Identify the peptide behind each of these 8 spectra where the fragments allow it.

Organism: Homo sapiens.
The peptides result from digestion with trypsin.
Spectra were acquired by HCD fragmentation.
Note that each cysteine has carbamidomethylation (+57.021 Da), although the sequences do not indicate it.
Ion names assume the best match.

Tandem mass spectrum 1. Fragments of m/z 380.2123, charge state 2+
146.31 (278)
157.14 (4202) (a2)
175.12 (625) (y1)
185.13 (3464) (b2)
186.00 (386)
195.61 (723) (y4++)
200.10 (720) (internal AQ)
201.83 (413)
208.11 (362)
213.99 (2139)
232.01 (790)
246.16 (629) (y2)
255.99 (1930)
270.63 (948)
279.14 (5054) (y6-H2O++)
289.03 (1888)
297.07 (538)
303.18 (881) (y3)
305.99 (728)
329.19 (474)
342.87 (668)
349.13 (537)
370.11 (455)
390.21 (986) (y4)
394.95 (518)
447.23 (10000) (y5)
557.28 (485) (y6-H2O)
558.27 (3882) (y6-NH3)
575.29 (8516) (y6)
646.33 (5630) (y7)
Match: LAQGSGAR (99%)
From protein: Signal peptide peptidase-like 2B (SPPL2B, Q8TCT7) | Stretches of unproven order: none

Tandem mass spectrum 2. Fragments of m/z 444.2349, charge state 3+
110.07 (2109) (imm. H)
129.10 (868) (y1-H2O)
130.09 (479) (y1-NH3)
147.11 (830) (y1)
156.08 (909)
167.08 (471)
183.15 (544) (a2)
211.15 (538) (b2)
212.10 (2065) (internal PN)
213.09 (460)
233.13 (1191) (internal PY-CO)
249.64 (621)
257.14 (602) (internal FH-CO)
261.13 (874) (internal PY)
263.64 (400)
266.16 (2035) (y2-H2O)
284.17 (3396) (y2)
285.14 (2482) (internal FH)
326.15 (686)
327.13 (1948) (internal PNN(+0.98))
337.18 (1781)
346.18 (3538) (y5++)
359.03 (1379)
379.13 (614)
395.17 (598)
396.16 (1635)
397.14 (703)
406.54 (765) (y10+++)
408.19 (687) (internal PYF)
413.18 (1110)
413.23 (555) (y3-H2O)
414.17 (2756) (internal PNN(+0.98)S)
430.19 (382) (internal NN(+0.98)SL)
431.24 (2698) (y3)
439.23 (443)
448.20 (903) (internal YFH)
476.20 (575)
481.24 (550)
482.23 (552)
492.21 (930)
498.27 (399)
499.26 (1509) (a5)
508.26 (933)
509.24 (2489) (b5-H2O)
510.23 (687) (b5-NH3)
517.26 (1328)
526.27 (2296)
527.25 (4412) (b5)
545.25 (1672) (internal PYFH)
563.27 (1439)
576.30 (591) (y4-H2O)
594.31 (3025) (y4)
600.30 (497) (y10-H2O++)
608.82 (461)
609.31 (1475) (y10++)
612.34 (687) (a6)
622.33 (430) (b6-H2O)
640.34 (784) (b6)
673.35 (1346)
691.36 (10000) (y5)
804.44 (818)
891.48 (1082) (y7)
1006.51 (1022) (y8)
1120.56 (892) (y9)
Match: IPNN(+0.98)SLPYFHK (75%); else IPN(+0.98)NSLPYFHK (25%)
The fragments leave the site open.
From protein: Signal peptide peptidase-like 2B (SPPL2B, Q8TCT7)

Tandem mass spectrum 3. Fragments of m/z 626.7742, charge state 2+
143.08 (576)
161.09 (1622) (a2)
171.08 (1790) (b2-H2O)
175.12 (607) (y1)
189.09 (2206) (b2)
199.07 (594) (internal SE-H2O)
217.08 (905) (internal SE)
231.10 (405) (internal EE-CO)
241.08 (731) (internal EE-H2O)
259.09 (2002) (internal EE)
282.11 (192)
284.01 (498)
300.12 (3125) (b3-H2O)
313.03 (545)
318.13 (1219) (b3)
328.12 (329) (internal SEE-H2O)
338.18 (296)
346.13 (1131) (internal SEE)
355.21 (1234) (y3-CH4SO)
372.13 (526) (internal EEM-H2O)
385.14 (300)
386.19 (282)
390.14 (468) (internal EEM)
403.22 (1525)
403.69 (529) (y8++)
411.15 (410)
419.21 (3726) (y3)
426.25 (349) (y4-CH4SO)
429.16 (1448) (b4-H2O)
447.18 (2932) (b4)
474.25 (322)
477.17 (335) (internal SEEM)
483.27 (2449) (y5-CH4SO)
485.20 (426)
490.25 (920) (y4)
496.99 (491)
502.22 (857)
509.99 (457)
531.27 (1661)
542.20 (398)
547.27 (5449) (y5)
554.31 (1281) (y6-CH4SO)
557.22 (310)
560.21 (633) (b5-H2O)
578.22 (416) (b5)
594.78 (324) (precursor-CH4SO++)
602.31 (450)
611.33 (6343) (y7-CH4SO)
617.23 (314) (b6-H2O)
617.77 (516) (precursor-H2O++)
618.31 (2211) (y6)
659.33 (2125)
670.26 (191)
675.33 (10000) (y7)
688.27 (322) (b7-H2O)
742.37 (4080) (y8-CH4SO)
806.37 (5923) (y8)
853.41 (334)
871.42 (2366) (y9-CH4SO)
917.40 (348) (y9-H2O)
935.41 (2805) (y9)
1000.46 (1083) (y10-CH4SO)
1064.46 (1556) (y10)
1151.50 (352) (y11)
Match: TSEEMGAGAPM(+15.99)R (99%)
From protein: Signal peptide peptidase-like 2B (SPPL2B, Q8TCT7) | Stretches of unproven order: P10-M11

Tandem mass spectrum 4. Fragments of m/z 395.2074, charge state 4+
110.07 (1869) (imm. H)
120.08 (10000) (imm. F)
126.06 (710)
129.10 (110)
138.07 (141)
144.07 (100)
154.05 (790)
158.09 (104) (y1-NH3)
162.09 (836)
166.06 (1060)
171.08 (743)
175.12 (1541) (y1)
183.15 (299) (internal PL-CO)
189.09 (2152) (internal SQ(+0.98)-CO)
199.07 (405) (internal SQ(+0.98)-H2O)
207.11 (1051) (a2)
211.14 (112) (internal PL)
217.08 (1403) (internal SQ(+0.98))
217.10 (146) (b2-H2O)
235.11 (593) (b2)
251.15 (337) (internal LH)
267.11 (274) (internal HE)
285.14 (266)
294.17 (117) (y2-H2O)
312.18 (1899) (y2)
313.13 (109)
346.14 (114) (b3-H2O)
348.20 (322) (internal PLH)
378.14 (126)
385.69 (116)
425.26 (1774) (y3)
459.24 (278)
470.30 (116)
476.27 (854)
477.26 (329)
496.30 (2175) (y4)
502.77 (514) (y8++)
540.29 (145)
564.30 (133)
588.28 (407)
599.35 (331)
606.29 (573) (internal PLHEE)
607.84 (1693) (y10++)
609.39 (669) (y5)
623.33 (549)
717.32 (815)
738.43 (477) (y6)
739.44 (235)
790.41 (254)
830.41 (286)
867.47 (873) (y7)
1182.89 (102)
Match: FSQ(+0.98)PLHEEIALHR (99%)
From protein: Mitogen-activated protein kinase kinase kinase 6 (MAP3K6, O95382) | Stretches of unproven order: F1-S2, P4-L5

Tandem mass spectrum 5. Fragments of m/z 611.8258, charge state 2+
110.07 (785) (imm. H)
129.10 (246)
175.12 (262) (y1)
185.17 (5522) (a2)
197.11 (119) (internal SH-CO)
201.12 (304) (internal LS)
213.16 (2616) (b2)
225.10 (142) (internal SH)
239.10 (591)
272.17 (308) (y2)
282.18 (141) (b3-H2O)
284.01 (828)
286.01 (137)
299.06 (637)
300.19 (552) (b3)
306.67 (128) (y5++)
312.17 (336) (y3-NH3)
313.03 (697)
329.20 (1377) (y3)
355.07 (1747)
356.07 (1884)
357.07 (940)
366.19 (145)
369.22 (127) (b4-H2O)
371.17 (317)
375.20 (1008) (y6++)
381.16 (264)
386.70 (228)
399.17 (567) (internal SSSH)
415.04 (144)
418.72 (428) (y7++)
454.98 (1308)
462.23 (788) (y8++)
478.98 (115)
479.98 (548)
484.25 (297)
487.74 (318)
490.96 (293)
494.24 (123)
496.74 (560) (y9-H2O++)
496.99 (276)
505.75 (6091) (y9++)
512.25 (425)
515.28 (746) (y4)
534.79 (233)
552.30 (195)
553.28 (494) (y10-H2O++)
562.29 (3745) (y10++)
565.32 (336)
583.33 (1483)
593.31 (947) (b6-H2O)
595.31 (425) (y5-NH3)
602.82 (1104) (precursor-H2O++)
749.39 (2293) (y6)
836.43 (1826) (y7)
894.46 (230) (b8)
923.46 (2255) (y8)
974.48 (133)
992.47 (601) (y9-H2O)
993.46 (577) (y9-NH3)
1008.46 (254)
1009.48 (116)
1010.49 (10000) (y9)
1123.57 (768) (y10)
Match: VLSSSHPWGPR (99%)
Stretches of unproven order: none

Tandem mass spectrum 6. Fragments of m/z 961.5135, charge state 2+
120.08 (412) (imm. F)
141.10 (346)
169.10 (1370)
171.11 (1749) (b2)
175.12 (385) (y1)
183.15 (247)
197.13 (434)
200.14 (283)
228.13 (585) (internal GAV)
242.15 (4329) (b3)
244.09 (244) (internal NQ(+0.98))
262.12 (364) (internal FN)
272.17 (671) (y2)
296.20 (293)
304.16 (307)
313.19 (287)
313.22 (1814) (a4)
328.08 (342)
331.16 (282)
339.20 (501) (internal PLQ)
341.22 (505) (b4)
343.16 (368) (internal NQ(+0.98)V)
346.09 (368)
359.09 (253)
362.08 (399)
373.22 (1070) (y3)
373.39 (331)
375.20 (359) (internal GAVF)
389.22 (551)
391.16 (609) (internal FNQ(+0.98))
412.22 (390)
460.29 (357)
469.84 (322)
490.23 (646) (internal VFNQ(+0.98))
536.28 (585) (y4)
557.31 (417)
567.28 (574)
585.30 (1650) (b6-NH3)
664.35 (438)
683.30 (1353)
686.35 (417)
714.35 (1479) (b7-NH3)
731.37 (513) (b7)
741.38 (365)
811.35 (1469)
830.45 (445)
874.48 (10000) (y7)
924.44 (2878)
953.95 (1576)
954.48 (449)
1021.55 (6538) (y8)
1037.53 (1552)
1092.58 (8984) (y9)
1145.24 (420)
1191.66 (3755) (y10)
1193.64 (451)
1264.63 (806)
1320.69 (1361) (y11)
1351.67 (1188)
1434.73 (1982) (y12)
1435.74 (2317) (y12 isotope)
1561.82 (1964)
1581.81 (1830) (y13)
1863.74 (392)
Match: LGAVFNQ(+0.98)VAFPLQYTPR (98%)
From protein: Splicing factor 3B subunit 3 (SF3B3, Q15393) | Stretches of unproven order: L1-G2, P11-Q13

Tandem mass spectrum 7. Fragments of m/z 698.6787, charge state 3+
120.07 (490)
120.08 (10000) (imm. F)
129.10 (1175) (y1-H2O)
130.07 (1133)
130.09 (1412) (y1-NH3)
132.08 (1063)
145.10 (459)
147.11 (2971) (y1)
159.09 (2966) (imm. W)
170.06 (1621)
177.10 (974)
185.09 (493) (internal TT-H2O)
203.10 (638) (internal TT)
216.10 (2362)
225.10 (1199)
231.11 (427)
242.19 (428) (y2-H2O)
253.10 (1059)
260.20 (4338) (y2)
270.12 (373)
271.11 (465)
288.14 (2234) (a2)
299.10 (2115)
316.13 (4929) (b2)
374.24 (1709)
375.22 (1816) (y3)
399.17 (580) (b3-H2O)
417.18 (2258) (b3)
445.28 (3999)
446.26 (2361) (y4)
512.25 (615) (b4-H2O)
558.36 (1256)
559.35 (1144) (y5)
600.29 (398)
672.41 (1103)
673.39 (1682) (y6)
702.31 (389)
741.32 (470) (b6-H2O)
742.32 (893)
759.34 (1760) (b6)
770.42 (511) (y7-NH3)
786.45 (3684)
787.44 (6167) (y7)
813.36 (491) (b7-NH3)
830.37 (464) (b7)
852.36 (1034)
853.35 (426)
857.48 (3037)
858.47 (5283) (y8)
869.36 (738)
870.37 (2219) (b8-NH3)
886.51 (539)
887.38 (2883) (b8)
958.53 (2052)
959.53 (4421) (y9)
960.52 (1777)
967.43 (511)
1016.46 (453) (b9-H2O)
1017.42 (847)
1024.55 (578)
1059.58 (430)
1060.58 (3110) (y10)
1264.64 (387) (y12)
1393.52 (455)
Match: WETLNDAGFTTANNIAN(+0.98)LK (60%); else WETLNDAGFTTANN(+0.98)IANLK (25%); else WETLNDAGFTTAN(+0.98)NIANLK (15%)
The fragments leave the site open.
From protein: Cyclin-dependent kinase 2-interacting protein (CINP, Q9BW66)

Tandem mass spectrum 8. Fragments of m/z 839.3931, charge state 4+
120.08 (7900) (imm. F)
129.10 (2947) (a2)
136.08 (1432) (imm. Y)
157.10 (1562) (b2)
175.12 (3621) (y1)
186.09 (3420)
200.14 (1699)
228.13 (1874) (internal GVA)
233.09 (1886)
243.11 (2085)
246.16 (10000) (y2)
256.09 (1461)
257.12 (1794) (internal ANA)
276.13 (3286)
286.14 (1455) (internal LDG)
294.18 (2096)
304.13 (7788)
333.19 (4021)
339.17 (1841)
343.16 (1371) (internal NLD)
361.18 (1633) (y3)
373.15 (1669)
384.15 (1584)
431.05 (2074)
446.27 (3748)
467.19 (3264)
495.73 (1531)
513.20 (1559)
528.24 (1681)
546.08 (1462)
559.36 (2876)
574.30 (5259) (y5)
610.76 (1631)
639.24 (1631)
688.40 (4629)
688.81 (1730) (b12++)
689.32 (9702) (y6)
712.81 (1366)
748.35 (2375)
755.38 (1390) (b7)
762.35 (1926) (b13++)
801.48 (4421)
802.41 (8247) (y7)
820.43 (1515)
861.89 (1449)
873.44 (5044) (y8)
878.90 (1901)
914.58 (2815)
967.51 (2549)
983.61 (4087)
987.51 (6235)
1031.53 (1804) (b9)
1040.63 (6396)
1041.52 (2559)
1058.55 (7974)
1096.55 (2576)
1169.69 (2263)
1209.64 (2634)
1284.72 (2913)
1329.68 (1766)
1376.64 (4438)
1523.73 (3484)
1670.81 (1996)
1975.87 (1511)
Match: VGPDTERIYDDDFFQNLDGVANALDNVDAR (90%)
From protein: Ubiquitin-like modifier-activating enzyme 1 (UBA1, P22314) | Stretches of unproven order: V1-G2, P3-R7, I8-Y9, F14-N22, N26-V27